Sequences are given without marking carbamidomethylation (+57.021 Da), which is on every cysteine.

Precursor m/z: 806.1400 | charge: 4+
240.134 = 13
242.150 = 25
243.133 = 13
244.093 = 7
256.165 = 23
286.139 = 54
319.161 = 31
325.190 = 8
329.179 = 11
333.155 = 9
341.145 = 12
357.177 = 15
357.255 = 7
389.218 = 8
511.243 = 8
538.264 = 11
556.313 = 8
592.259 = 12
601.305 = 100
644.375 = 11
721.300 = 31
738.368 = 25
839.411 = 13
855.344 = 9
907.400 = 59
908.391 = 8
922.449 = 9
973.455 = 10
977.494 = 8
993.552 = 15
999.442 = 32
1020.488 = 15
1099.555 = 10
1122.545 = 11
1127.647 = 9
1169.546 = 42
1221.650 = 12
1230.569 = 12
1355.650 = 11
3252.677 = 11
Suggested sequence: GDLAQGFSPVIQGHTDELWGLCTHPSQNR as its M+1 isotope [85%]
Theoretical neutral mass: 3219.5156 Da; Bonds covered: 7 of 28; From protein: Echinoderm microtubule-associated protein-like 3 (EML3, Q32P44); Location: 583-611; Protein's organism: Homo sapiens; Residues whose order the peaks leave open: G1-L3, Q5-W19, G20-L21, P25-R29
Peak labels: 242.150 [internal IQ], 243.133 [internal EL], 286.139 [b3], 333.155 [internal QGF], 357.177 [b4], 601.305 [y5], 738.368 [y6], 839.411 [y7], 999.442 [y8], 1169.546 [y10]

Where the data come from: Organism(s): Homo sapiens. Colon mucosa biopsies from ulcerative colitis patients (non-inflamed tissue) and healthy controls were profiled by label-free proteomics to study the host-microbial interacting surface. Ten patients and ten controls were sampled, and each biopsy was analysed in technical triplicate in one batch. The sample: material: colon mucosa biopsy (sigmoid); clinical group: ulcerative colitis (non-inflamed tissue); method: nanoLC C18, Q Exactive Plus, positive DDA, label-free. Enzymatic digestion was performed using trypsin. Fragmentation mode: HCD.